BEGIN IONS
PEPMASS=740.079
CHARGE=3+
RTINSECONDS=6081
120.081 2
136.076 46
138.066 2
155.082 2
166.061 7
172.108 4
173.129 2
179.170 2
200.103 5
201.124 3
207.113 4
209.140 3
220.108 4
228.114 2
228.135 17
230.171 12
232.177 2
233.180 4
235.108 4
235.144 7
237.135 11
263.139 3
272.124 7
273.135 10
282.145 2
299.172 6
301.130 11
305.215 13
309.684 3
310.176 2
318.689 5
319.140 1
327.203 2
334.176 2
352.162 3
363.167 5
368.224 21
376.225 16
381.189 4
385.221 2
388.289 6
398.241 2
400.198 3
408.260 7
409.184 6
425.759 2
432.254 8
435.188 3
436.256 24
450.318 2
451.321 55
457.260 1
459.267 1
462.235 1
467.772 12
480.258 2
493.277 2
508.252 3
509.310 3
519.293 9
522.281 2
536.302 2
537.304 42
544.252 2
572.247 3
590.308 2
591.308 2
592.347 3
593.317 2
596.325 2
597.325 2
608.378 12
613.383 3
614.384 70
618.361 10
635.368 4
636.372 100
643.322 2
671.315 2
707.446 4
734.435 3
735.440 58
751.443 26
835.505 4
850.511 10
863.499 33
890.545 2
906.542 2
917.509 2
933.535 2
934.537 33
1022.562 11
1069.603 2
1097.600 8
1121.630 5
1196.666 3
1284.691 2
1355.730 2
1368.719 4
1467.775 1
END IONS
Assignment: [+304.2071]-MTVVQAYVGDVHYK[+304.2071] 0.99
Modifications: a TMTpro tag on the N-terminus and a TMTpro tag on K14
Elemental formula: C89[13C]14H162N20[15N]4O27S
Calculated monoisotopic mass: 2217.2113 Da
Matched intensity: 83%
Cleavages seen: 12 of 13
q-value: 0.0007
Organism: Rattus norvegicus
Peak labels: 136.076: Y immonium, 172.108: QA-CO internal, 173.129: TV-CO internal, 200.103: QA internal, 201.124: TV internal, 207.113: AY-CO internal, 209.140: VH-CO internal, 228.135: VQ internal, 235.108: AY internal, 235.144: YV-CO internal, 237.135: VH internal, 263.139: YV internal, 272.124: VGD internal, 273.135: HY-CO internal, 299.172: VQA internal, 301.130: HY internal, 305.215: tag ion, 327.203: VVQ internal, 334.176: AYV internal, 352.162: DVH internal, 363.167: QAY internal, 376.225: y3++, 398.241: VVQA internal, 400.198: VHY internal, 408.260: a1, 409.184: GDVH internal, 425.759: y4++, 435.188: YVGD internal, 436.256: b1, 451.321: y1, 462.235: VQAY internal, 509.310: a2, 519.293: b2-H2O, 537.304: b2, 608.378: a3, 614.384: y2, 618.361: b3-H2O, 636.372: b3, 707.446: a4, 735.440: b4, 751.443: y3, 835.505: a5, 850.511: y4, 863.499: b5, 906.542: a6, 917.509: b6-NH3, 934.537: b6, 1022.562: y6, 1069.603: a7, 1097.600: b7, 1121.630: y7, 1196.666: b8, 1284.691: y8, 1355.730: y9, 1368.719: b10, 1467.775: b11

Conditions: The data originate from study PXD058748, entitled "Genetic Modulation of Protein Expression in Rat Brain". Organism of origin: Rattus norvegicus. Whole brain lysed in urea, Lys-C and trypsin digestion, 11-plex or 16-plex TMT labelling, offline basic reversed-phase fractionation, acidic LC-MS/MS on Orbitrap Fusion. Recorded for this sample: material: whole brain. The enzyme used for digestion was trypsin. The peptide ions were fragmented by HCD; the mass spectrometer was Orbitrap Fusion.